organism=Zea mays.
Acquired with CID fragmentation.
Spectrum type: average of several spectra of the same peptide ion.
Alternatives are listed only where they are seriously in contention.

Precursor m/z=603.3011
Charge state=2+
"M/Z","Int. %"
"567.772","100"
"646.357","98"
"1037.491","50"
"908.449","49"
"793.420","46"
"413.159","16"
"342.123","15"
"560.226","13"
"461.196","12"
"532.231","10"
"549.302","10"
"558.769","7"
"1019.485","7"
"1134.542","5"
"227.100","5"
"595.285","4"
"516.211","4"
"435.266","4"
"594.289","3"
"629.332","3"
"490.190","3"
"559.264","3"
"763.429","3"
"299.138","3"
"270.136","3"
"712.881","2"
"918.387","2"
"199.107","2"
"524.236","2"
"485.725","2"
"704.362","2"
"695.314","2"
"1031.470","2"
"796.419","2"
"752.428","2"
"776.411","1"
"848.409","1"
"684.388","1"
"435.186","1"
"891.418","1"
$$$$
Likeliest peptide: APEDFPNFIR - 99%
Chemical formula: C56H80N14O16
Calculated monoisotopic mass: 1204.5877 Da
Fragment annotation: y9++ = 567.772; y5 = 646.357; y8 = 1037.491; y7 = 908.449; y6 = 793.420; b4 = 413.159; int. PED = 342.123; b5 = 560.226; a5 = 532.231; y4 = 549.302; y9-H2O++ = 558.769; y8-H2O = 1019.485; y9 = 1134.542; int. PE = 227.100; y3 = 435.266; prec-H2O++ = 594.289; y5-NH3 = 629.332; y9-NH3++ = 559.264; b8 = 918.387; int. PE-CO = 199.107; b9 = 1031.470; y7-NH3 = 891.418